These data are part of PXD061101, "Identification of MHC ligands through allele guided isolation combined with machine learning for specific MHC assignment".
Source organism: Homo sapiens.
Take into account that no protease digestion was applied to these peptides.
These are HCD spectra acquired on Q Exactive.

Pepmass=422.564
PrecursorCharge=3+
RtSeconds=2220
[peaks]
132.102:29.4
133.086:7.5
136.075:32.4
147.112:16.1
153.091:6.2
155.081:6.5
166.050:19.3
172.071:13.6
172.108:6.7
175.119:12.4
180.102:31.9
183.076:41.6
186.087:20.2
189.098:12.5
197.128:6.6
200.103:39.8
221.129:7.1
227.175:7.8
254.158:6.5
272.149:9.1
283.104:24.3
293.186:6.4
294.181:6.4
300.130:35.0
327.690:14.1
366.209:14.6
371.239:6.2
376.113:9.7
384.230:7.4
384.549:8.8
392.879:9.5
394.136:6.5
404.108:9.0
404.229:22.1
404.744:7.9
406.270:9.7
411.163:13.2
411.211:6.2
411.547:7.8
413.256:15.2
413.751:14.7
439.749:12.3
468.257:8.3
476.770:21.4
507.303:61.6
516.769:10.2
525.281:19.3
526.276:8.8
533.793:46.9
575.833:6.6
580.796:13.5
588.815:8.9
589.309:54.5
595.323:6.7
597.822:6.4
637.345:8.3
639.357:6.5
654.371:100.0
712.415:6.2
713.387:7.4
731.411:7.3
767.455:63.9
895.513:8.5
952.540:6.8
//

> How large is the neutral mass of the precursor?
Take the m/z, subtract 1.00728, multiply what remains by 3, and you get 1264.670 Da.

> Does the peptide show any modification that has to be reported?
No, nothing to report.

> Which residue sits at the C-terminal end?
Lysine, i.e. K.

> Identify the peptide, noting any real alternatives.
AQNGQLFGRFK
Reliability: very high, 99%

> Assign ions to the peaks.
147.112: y(1) | 294.181: y(2) | 507.303: y(4) | 254.158: y(4) 2+ | 654.371: y(5) | 327.690: y(5) 2+ | 767.455: y(6) | 384.230: y(6) 2+ | 895.513: y(7) | 952.540: y(8) | 476.770: y(8) 2+ | 533.793: y(9) 2+ | 597.822: y(10) 2+ | 200.103: b(2) | 637.345: y(5)-NH3 | 439.749: y(7)-NH3 2+ | 468.257: y(8)-NH3 2+ | 525.281: y(9)-NH3 2+ | 589.309: y(10)-NH3 2+ | 183.076: b(2)-NH3 | 172.108: a(2) | 172.071: internal-NG | 186.087: internal-GQ | 300.130: internal-QNG

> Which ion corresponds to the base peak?
It is y(5) at m/z 654.371: the last 5 residues (FGRFK), charge 1+.